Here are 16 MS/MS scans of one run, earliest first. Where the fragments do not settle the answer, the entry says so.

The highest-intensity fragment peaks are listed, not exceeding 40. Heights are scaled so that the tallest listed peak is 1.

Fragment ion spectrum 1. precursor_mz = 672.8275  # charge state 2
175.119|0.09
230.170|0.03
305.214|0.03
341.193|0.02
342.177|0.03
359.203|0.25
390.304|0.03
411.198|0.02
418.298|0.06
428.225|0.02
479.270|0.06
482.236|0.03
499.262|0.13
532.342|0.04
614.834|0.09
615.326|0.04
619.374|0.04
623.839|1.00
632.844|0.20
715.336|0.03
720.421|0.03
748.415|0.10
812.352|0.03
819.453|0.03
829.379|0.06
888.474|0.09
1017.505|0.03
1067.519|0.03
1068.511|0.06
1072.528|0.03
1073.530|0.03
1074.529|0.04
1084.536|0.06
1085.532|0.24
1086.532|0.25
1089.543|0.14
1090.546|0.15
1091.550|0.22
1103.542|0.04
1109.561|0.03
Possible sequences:
1. (+304.21)-LNSEAS(+79.97)PSR (confident)
Molecular formula: C46[13C]7H91N14[15N]2O22P
Monoisotopic mass: 1343.6407 Da
Order taken from the database: P7-S8
Fragment matches: parent-H3PO4++ at 623.839; y_3 at 359.203; y_5-H3PO4 at 499.262; b_4 at 748.415; b_6-H3PO4 at 888.474; y_1 at 175.119; b_1 at 418.298; y_8-H3PO4 at 829.379; b_2 at 532.342; b_3 at 619.374; y_3-NH3 at 342.177; a_1 at 390.304; b_5 at 819.453; a_4 at 720.421; whole tag at 305.214; y_7-H3PO4 at 715.336; y_4-H3PO4 at 428.225; y_3-H2O at 341.193

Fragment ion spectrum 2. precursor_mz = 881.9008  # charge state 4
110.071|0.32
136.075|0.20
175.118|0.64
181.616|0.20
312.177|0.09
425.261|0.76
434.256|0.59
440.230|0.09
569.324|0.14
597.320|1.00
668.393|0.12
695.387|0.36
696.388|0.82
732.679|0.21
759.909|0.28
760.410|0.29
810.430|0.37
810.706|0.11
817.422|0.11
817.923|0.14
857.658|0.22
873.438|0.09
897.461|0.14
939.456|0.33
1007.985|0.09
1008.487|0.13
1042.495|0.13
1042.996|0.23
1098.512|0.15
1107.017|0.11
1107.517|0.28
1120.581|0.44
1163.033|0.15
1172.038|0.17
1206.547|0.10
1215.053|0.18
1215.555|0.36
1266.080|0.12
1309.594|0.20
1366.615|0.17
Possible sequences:
1. (+304.21)-EYVNSTSEES(+79.97)HDEDEIRPVQQQDLHR (probable)
Molecular formula: C137[13C]7H224N41[15N]2O58P
Monoisotopic mass: 3523.5814 Da
Order taken from the database: T6-S10, D12-E13, I16-R17, P18-D23
Fragment matches: b_2 at 597.320; b_3 at 696.388; y_3 at 425.261; y_1 at 175.118; b_1 at 434.256; y_9 at 1120.581; b_4 at 810.430; y_20-H3PO4++ isotope at 1215.555; y_11++ at 695.387; y_15++ at 939.456; imm(H) at 110.071; y_12++ isotope at 760.410; y_18-H3PO4++ isotope at 1107.517; y_12++ at 759.909; y_17-H3PO4++ isotope at 1042.996; imm(Y) at 136.075; y_20-H3PO4++ at 1215.053; b_5 at 897.461; a_2 at 569.324; y_13++ isotope at 817.923; y_17-H3PO4++ at 1042.495; y_16++ isotope at 1008.487; a_3 at 668.393; y_18-H3PO4++ at 1107.017; y_13++ at 817.422; y_14-NH3++ at 873.438; y_2 at 312.177; y_16++ at 1007.985

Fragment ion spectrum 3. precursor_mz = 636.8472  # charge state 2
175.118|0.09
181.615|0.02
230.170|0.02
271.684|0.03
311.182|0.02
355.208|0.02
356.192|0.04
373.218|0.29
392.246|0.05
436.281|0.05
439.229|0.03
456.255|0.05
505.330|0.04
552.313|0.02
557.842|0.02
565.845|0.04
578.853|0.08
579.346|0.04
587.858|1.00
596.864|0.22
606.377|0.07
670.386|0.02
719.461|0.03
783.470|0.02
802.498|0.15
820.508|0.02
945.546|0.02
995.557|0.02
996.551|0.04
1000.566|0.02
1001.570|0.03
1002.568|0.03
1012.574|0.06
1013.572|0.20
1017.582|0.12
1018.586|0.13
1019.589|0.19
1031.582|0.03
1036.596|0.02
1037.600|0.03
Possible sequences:
1. (+304.21)-SLTLT(+79.97)PTR (confident)
Molecular formula: C46[13C]7H95N12[15N]2O19P
Monoisotopic mass: 1271.6811 Da
Order taken from the database: P6-T7
Fragment matches: parent-H3PO4++ at 587.858; y_3 at 373.218; b_5-H3PO4 at 802.498; y_1 at 175.118; b_3 at 606.377; y_4-H3PO4 at 456.255; b_1 at 392.246; y_3-NH3 at 356.192; b_2 at 505.330; b_4 at 719.461; y_3-H2O at 355.208; y_6-H3PO4 at 670.386; y_7-H3PO4 at 783.470

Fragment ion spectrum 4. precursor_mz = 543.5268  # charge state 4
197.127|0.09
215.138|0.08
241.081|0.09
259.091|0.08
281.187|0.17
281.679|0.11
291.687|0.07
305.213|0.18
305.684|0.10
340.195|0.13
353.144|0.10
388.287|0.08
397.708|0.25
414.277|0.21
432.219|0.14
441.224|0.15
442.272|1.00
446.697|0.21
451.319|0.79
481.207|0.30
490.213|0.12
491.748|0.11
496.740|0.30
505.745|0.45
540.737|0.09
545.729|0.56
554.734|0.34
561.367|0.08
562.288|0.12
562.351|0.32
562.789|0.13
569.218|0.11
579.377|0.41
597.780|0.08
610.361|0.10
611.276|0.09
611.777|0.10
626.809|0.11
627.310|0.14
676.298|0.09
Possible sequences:
1. (+304.21)-HPAS(+79.97)DSEIEELQK(+304.21) (confident)
Molecular formula: C78[13C]14H150N19[15N]4O34P
Monoisotopic mass: 2170.0804 Da
Order taken from the database: P2-A3, S4-D5, E9-L11
Fragment matches: b_1 at 442.272; y_1 at 451.319; b_7-H2O++ at 545.729; b_7-H3PO4++ at 505.745; y_2 at 579.377; b_7++ at 554.734; y_2-NH3 at 562.351; b_6-H2O++ at 481.207; b_5-H3PO4++ at 397.708; b_5++ at 446.697; a_1 at 414.277; whole tag at 305.213; b_6-H3PO4++ at 441.224; b_9-H3PO4++ isotope at 627.310; b_8-H3PO4++ isotope at 562.789; b_4-H3PO4++ at 340.195; b_8-H3PO4++ at 562.288; b_6++ at 490.213; b_9-H3PO4++ at 626.809; y_2-NH3++ at 281.679; b_8++ isotope at 611.777; b_3 at 610.361; b_3++ at 305.684; b_8++ at 611.276; int. EE-H2O at 241.081; int. EE at 259.091; y_2-H2O at 561.367

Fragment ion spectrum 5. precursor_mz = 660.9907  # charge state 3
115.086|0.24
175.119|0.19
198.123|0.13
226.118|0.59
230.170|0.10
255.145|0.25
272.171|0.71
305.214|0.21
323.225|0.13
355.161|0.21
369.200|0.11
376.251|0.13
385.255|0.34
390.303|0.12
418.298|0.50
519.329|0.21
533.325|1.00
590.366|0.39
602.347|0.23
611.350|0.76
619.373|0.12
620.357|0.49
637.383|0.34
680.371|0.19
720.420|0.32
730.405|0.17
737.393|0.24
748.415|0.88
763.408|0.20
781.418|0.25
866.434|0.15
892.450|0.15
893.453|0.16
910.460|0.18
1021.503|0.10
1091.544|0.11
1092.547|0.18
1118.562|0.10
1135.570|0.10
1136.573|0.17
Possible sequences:
1. (+304.21)-LDSQPQETS(+79.97)PELPR (confident)
Molecular formula: C75[13C]7H135N20[15N]2O32P
Monoisotopic mass: 1979.9526 Da
Order taken from the database: P5-S9, P10-E11
Fragment matches: b_2 at 533.325; b_4 at 748.415; y_5 at 611.350; y_2 at 272.171; int. QP at 226.118; b_1 at 418.298; b_3 at 620.357; y_3 at 385.255; a_4 at 720.420; y_7-H3PO4 at 781.418; y_2-NH3 at 255.145; b_3-H2O at 602.347; int. PQE at 355.161; whole tag at 305.214; y_6-H3PO4 at 680.371; y_1 at 175.119; y_8-H3PO4 at 910.460; b_4-H2O at 730.405; int. QP-CO at 198.123; a_1 at 390.303; y_10-H3PO4 at 1135.570

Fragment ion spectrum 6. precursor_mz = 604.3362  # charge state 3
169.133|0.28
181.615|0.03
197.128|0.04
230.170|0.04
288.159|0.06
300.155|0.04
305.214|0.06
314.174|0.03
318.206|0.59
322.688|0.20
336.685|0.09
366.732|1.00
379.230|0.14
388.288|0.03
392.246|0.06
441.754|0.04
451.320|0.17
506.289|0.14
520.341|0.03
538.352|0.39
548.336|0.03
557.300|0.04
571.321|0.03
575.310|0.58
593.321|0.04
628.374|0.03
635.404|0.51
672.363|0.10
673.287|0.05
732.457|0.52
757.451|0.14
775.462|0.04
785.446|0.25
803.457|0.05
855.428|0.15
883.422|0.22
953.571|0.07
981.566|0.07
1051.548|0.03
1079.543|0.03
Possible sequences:
1. (+304.21)-SNS(+79.97)PLPVPPSK(+304.21) (confident)
Molecular formula: C66[13C]14H134N15[15N]4O25P
Monoisotopic mass: 1809.9887 Da
Order taken from the database: P4-L5, P6-V7
Fragment matches: y_4++ at 366.732; y_3++ at 318.206; b_3-H3PO4 at 575.310; y_4 at 732.457; y_3 at 635.404; y_2 at 538.352; int. PV-CO at 169.133; b_5-H3PO4 at 785.446; b_5 at 883.422; y_1 at 451.320; a_5 at 855.428; b_2 at 506.289; b_4-H3PO4 at 672.363; b_7-H3PO4 at 981.566; b_1 at 392.246; whole tag at 305.214; b_3 at 673.287; int. PV at 197.128; b_7 at 1079.543; a_7 at 1051.548; y_2-H2O at 520.341

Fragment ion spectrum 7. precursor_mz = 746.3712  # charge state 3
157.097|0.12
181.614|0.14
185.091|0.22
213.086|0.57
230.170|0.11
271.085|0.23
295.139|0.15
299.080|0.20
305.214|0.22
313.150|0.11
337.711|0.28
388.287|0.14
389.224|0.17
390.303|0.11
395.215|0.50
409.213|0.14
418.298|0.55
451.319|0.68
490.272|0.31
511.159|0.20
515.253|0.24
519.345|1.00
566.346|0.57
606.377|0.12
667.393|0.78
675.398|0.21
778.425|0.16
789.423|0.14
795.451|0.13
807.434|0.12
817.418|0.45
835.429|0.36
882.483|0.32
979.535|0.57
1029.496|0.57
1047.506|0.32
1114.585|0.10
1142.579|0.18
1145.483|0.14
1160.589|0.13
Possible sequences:
1. (+304.21)-LTSS(+79.97)C(+57.02)PDLPSQTDK(+304.21) (probable)
Molecular formula: C79[13C]14H156N19[15N]4O35PS
Monoisotopic mass: 2236.0944 Da
Order taken from the database: S4-D7
Fragment matches: b_2 at 519.345; y_3 at 667.393; y_1 at 451.319; y_2 at 566.346; y_6 at 979.535; int. PD at 213.086; b_1 at 418.298; b_5-H3PO4 at 835.429; b_7-H3PO4 at 1047.506; y_5 at 882.483; y_6++ at 490.272; whole tag at 305.214; int. PS at 185.091; b_4-H3PO4 at 675.398; y_4-H2O++ at 389.224; y_4-NH3 at 778.425; int. PSQ-H2O at 295.139; b_7 at 1145.483; y_4 at 795.451; b_8-H3PO4 at 1160.589; b_3 at 606.377; int. PS-CO at 157.097; int. PSQ at 313.150; a_1 at 390.303

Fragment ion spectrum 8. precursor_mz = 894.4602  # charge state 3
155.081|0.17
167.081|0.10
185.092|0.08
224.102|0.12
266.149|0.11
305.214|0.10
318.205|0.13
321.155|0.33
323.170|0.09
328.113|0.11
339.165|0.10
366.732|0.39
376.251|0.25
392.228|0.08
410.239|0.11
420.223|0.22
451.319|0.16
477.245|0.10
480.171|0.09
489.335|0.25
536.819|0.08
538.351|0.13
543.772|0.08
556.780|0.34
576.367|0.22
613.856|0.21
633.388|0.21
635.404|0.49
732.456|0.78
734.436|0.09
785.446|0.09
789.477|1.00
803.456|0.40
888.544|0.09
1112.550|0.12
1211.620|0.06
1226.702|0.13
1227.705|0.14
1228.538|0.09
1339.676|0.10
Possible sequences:
1. (+304.21)-ALSGTS(+79.97)PDDVQPGPSVGPPSK(+304.21) (confident)
Molecular formula: C101[13C]14H188N25[15N]4O41P
Monoisotopic mass: 2680.3606 Da
Order taken from the database: S6-D9, V10-Q11, P12-G13, P14-S15
Fragment matches: y_5 at 789.477; y_4 at 732.456; y_3 at 635.404; b_6-H3PO4 at 803.456; y_4++ at 366.732; b_2 at 489.335; b_1 at 376.251; b_3 at 576.367; y_10++ at 613.856; b_4 at 633.388; int. PG at 155.081; y_1 at 451.319; y_10 isotope at 1227.705; y_10 at 1226.702; y_3++ at 318.205; y_2 at 538.351; int. PDD at 328.113; int. PGPS at 339.165; whole tag at 305.214; int. PS-H2O at 167.081; b_5 at 734.436; y_6 at 888.544; b_9 at 1228.538; int. PS at 185.092; y_8++ at 536.819

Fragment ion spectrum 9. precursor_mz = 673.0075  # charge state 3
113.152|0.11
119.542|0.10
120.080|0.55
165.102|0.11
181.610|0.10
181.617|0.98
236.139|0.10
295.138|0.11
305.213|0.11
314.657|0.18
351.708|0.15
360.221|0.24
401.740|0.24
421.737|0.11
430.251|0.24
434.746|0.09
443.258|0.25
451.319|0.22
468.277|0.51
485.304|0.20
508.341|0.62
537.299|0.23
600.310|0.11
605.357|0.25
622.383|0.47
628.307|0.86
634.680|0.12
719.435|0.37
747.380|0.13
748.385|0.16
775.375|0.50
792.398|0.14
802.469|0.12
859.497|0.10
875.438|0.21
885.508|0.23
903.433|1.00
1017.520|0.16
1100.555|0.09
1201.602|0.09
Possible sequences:
1. (+304.21)-YC(+57.02)FQITT(+79.97)PNGK(+304.21) (probable)
Molecular formula: C75[13C]14H140N17[15N]4O27PS
Monoisotopic mass: 2016.0037 Da
Order taken from the database: I5-T7
Fragment matches: b_4 at 903.433; b_2 at 628.307; y_2 at 508.341; imm(F) at 120.080; b_1 at 468.277; b_3 at 775.375; y_3 at 622.383; y_4 at 719.435; y_3-NH3 at 605.357; y_4++ at 360.221; y_5-H3PO4++ at 401.740; y_1 at 451.319; a_4 at 875.438; y_4-NH3++ at 351.708; a_3 at 747.380; y_5-H3PO4 at 802.469; whole tag at 305.213; a_2 at 600.310

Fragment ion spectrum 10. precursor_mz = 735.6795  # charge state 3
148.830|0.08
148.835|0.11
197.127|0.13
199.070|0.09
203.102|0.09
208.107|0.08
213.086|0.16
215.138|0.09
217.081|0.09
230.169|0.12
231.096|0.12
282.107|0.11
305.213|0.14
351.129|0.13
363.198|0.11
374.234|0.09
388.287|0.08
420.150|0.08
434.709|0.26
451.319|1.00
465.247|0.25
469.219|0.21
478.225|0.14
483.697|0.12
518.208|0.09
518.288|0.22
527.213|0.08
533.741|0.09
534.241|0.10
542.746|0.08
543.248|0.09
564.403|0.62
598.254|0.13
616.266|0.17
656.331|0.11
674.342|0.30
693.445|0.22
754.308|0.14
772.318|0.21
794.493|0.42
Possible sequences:
1. (+304.21)-S(+79.97)GSSS(+79.97)PDSEITELK(+304.21) (possible)
2. (+304.21)-S(+79.97)GSS(+79.97)SPDSEITELK(+304.21) (unlikely)
3. (+304.21)-SGS(+79.97)SS(+79.97)PDSEITELK(+304.21) (unlikely)
The doubt is over which residue is modified.
Fragment matches for the first candidate: y_1 at 451.319; y_2 at 564.403; y_4 at 794.493; b_3-H3PO4 at 518.288; y_3 at 693.445; b_5-H3PO4 at 772.318; b_3 at 616.266; int. PD at 213.086; whole tag at 305.213; int. IT-H2O at 197.127; b_3-H2O at 598.254; int. TE at 231.096; int. IT at 215.138; int. TE-CO at 203.102; int. SE-H2O at 199.070; int. SE at 217.081

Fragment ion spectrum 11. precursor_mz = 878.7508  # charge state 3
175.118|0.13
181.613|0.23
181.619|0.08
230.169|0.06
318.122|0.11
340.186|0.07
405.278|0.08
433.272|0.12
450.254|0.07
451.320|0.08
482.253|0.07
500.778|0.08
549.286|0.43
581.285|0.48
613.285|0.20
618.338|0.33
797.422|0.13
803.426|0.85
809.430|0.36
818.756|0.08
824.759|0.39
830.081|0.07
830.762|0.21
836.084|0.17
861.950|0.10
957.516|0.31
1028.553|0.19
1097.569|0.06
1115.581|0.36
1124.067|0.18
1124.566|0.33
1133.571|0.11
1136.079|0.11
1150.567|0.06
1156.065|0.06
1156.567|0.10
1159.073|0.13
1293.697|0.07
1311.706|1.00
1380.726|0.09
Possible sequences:
1. (+304.21)-QGM(+15.99)SM(+15.99)RES(+79.97)PVSAPLEGLIC(+57.02)R (probable)
Molecular formula: C99[13C]7H182N29[15N]2O38PS3
Monoisotopic mass: 2633.2337 Da
Order taken from the database: G2-S8, P9-V10, P13-E15, G16-C19
Fragment matches: y_12 at 1311.706; y_10-H2O++ at 549.286; y_10 at 1115.581; y_5 at 618.338; y_8 at 957.516; b_8-H3PO4++ at 613.285; y_9 at 1028.553; y_1 at 175.118; b_1 at 433.272; y_2-NH3 at 318.122; y_13-H3PO4 at 1380.726; a_1 at 405.278; y_12-H2O at 1293.697; int. PLE at 340.186; y_10-H2O at 1097.569

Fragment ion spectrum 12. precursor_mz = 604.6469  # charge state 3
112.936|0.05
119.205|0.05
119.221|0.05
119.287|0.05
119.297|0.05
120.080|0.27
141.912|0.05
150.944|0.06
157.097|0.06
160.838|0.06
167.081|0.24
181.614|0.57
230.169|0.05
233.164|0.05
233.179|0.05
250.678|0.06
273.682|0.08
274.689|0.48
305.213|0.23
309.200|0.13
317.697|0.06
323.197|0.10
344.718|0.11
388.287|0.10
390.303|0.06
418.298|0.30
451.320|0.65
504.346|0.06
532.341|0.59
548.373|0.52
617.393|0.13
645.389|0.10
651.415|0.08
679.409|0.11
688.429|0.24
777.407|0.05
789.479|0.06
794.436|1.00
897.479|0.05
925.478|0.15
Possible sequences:
1. (+304.21)-LNFDMTAS(+79.97)PK(+304.21) (confident)
Molecular formula: C65[13C]14H129N14[15N]4O25PS
Monoisotopic mass: 1810.9186 Da
Order taken from the database: T6-S8
Fragment matches: b_4 at 794.436; y_1 at 451.320; b_2 at 532.341; y_2 at 548.373; y_2++ at 274.689; b_1 at 418.298; imm(F) at 120.080; y_4-H3PO4 at 688.429; whole tag at 305.213; b_5 at 925.478; y_3-H3PO4 at 617.393; y_3-H3PO4++ at 309.200; b_3 at 679.409; y_4-H3PO4++ at 344.718; a_3 at 651.415; y_5-H3PO4 at 789.479; a_2 at 504.346; a_1 at 390.303; a_5 at 897.479; b_4-NH3 at 777.407

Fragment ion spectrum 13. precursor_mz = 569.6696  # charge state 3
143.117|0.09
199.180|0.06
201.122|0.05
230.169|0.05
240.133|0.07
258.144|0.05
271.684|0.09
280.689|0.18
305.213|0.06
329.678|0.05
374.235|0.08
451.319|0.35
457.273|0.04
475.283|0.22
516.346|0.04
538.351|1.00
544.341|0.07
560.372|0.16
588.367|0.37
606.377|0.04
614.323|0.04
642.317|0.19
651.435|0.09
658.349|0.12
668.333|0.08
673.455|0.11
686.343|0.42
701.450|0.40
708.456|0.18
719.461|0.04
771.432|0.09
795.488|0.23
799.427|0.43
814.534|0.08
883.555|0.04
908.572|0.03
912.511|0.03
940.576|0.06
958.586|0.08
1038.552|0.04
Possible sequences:
1. (+304.21)-S(+79.97)TIIISGISK(+304.21) (probable)
2. (+304.21)-ST(+79.97)IIISGISK(+304.21) (unlikely)
The doubt is over which residue is modified.
Molecular formula: C61[13C]14H134N13[15N]4O24P
Monoisotopic mass: 1705.9876 Da
Order taken from the database: S1-I3
Fragment matches for the first candidate: y_2 at 538.351; b_4 at 799.427; b_3 at 686.343; b_4-H3PO4 at 701.450; b_3-H3PO4 at 588.367; y_1 at 451.319; y_5 at 795.488; b_2-H3PO4 at 475.283; y_4 at 708.456; a_3 at 658.349; y_3 at 651.435; a_4 at 771.432; b_3-H2O at 668.333; b_5-H3PO4 at 814.534; b_7-H3PO4 at 958.586; int. ISG-H2O at 240.133; whole tag at 305.213; int. ISG at 258.144; int. IS at 201.122; b_7-H2O at 1038.552; y_6 at 908.572; b_5 at 912.511

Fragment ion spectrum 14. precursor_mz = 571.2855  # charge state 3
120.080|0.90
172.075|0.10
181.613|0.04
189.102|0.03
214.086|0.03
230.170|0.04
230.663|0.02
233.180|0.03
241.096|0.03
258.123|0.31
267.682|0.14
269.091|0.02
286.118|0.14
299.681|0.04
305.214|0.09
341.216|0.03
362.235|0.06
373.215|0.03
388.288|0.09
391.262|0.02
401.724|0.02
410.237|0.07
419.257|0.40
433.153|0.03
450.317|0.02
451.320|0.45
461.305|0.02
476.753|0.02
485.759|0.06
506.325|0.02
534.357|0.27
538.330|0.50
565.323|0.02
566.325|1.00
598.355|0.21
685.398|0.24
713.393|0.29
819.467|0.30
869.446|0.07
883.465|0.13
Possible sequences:
1. (+304.21)-GGFFS(+79.97)SFM(+15.99)K(+304.21) (possible)
2. (+304.21)-GGFFSS(+79.97)FM(+15.99)K(+304.21) (possible)
The doubt is over which residue is modified.
Fragment matches for the first candidate: b_3 at 566.325; imm(F) at 120.080; a_3 at 538.330; y_1 at 451.320; b_2 at 419.257; b_4 at 713.393; y_2-CH4SO at 534.357; a_4 at 685.398; y_2 at 598.355; y_2-CH4SO++ at 267.682; whole tag at 305.214; b_6-H3PO4 at 869.446; b_1 at 362.235; y_2++ at 299.681; y_3++ at 373.215; y_3-CH4SO++ at 341.216; a_2 at 391.262

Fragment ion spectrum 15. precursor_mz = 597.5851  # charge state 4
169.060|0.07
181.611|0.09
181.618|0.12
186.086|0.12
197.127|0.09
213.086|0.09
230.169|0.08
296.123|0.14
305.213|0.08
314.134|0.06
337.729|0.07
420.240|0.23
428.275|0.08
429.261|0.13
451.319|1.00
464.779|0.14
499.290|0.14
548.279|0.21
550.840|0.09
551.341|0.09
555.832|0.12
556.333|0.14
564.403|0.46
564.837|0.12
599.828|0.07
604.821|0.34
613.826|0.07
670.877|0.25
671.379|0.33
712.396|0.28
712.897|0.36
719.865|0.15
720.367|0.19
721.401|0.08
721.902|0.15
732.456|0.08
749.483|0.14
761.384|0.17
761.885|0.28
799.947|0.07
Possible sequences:
1. (+304.21)-DVRLS(+79.97)ASLPDTVGQLK(+304.21) (confident)
Molecular formula: C89[13C]14H178N23[15N]4O34P
Monoisotopic mass: 2386.3118 Da
Order taken from the database: V2-L8, P9-D10, T11-V12, G13-Q14
Fragment matches: y_1 at 451.319; y_2 at 564.403; b_8-H2O++ at 604.821; b_10-H3PO4++ isotope at 671.379; b_11-H2O++ isotope at 761.885; b_10-H3PO4++ at 670.877; b_1 at 420.240; b_7-H2O++ at 548.279; b_10++ isotope at 720.367; b_11-H2O++ at 761.384; b_10++ at 719.865; y_4 at 749.483; int. PDT-H2O at 296.123; b_6-H3PO4++ at 464.779; b_5-H3PO4++ at 429.261; int. GQ at 186.086; b_8-H3PO4++ at 564.837; int. PD at 213.086; whole tag at 305.213; b_11-H3PO4++ at 721.401; y_4-NH3 at 732.456; b_8++ at 613.826; int. PDT at 314.134

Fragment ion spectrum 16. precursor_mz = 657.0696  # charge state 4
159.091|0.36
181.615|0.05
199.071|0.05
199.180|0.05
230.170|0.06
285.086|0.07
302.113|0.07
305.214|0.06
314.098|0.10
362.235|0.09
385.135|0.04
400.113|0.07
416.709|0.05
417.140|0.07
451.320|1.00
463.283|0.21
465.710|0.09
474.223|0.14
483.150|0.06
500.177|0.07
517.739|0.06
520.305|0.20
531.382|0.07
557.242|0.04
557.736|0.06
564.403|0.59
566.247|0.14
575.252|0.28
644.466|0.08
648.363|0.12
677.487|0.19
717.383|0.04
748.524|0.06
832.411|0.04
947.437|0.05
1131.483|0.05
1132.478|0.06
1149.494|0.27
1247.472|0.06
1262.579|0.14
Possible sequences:
1. (+304.21)-GTGQS(+79.97)DDSDIWDDTALIK(+304.21) (confident)
Molecular formula: C97[13C]14H176N23[15N]4O43P
Monoisotopic mass: 2624.2504 Da
Order taken from the database: S5-D9, I10-T14
Fragment matches: y_1 at 451.320; y_2 at 564.403; imm(W) at 159.091; b_9-H3PO4 at 1149.494; b_2 at 463.283; b_3 at 520.305; y_3 at 677.487; b_10-H3PO4 at 1262.579; b_4 at 648.363; b_1 at 362.235; int. WD at 302.113; int. WDD at 417.140; b_9 at 1247.472; y_4 at 748.524; whole tag at 305.214; b_7-H3PO4 at 947.437; b_5-H3PO4 at 717.383; b_6-H3PO4 at 832.411

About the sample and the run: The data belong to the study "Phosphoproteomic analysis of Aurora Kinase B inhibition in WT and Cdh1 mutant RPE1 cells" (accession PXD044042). Sample species: Homo sapiens. Urea lysis, reduction/alkylation, LysC/trypsin digestion, TMT16 labelling, pooling, Fe-NTA phosphopeptide enrichment, StageTip desalting; hrMS2 on Orbitrap Eclipse (flow-through fractionated by basic reverse phase for RTS-SPS-MS3). Conditions of this sample: strain: RPE1; material: cells; tmt mix: wild type and Cdh1 mutant, barasertib and untreated. Protease for the digest: trypsin. Data were collected with HCD fragmentation on Orbitrap Eclipse.